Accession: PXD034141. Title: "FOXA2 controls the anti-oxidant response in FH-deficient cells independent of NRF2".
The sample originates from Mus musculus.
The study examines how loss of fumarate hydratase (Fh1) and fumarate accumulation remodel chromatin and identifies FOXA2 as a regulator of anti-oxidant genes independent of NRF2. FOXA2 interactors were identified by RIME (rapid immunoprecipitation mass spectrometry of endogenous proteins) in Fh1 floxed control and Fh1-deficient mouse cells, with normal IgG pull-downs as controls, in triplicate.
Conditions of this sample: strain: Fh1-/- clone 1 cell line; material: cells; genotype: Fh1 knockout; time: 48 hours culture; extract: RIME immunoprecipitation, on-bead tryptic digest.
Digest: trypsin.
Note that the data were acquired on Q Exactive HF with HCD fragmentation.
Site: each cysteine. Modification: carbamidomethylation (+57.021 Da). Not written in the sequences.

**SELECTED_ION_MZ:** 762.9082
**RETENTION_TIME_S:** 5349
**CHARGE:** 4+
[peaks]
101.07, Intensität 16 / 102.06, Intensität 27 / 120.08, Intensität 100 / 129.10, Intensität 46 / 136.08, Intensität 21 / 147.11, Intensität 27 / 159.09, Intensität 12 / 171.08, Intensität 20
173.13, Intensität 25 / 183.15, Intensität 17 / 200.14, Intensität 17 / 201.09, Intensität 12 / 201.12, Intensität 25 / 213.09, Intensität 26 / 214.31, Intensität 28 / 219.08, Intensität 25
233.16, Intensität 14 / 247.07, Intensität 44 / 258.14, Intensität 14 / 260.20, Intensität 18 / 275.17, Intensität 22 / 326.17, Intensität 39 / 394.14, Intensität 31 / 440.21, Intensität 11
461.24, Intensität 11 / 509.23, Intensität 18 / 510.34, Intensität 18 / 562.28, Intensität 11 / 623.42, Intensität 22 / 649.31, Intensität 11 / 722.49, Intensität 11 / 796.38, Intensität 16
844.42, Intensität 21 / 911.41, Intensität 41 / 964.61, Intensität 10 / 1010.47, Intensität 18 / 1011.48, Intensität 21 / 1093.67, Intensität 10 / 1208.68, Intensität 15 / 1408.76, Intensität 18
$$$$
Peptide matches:
- AKWETVEPLDTGLSLAEDEELVLHLLK | 90%
Theoretical neutral mass: 3047.6067 Da | Error: -1.0 ppm | Share of listed intensity explained: 36% | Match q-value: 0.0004 | Protein: Probable ATP-dependent RNA helicase DDX10 (Ddx10, Q80Y44) | Species: Mus musculus | Neutral mass: 3047.604 Da
Peak identities: y(1)-H2O at 129.10 | internal VEP at 326.17 | y(1) at 147.11 | E immonium at 102.06 | y(5) at 623.42 | b(7) at 844.42 | y(12) at 1408.76 | y(2) at 260.20 | y(4) at 510.34 | b(2) at 200.14 | y(10) at 1208.68 | internal GLS at 258.14 | W immonium at 159.09 | y(6) at 722.49 | y(8) at 964.61 | y(9) at 1093.67